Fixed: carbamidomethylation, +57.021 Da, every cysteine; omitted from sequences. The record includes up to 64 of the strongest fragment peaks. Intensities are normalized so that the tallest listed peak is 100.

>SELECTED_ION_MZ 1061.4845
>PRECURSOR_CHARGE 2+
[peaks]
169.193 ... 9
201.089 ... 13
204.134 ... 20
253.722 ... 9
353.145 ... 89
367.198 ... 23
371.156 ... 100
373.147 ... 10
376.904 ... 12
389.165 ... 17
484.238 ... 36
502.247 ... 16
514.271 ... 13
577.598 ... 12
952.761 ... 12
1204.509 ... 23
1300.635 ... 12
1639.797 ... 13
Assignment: (fo)-TASTLSTDIENANFDFYGK, 35% or other, 65%
Precursor neutral mass: 2120.954 Da
Matched peaks:
- y2 +GK, 204.13
- y3 +Y, 367.20
- y4 +F, 514.27
- y10, 1204.51
- b2 +(fo)-TA, 201.09
- b4 +ST, 389.17
- b5 +L, 502.25
- b4-H2O, 371.16
- b5-H2O, 484.24

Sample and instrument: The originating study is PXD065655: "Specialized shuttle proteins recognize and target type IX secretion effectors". This one is from Flavobacterium johnsoniae. Sample conditions: strain: CJ1827 (streptomycin-resistant derivative of ATCC 17061); material: cell lysate; medium: Casitone Yeast Extract (CYE); extract: anti-GFP co-immunoprecipitation after DSSO cross-linking. Enzymatic digestion was performed using trypsin. Run on Q Exactive Plus. Note that fragments of known charge are reported as if singly charged.